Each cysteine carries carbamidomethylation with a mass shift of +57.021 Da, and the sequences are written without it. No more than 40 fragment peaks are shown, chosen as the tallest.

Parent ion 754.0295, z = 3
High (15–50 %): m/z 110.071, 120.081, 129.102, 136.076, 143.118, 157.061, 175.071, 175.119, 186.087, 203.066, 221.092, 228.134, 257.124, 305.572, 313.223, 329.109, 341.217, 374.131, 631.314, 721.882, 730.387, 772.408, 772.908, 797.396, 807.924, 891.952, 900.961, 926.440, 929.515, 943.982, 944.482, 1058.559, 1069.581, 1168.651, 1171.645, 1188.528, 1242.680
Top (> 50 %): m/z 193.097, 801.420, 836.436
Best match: SDGNSQGATAEAIEKAVQEAQR [99%]
Calculated mass: 2259.0727 Da | Share of listed intensity explained: 61% | Bonds covered: 14 of 21 | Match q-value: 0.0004 | From protein: Collagen alpha-1(VI) chain (Col6a1, Q04857) | Protein's organism: Mus musculus | Stretches of unproven order: S1-D2, G3-N4, S5-Q6, A10-E11, Q18-Q21
Fragment matches: a2 at 175.071, y1 at 175.119, QG internal at 186.087, b2 at 203.066, VQ internal at 228.134, QGA internal at 257.124, b4 at 374.131, y5 at 631.314, y13++ at 721.882, y6 at 730.387, y14++ at 772.408, y14++ isotope at 772.908, y7 at 801.420, y15++ at 807.924, y16++ at 836.436, y17-NH3++ at 891.952, y8 at 929.515, y18++ at 943.982, y18++ isotope at 944.482, y9 at 1058.559, y10 at 1171.645, y11 at 1242.680

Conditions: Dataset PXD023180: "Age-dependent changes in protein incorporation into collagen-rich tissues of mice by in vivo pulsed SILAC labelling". The sample was prepared from Mus musculus. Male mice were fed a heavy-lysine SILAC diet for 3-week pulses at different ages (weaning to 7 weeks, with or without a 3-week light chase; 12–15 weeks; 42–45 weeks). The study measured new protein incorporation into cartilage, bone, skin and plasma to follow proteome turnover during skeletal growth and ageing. Sample conditions: treatment: pulsed SILAC heavy lysine diet. Protease used: trypsin. Fragment ions were generated by HCD.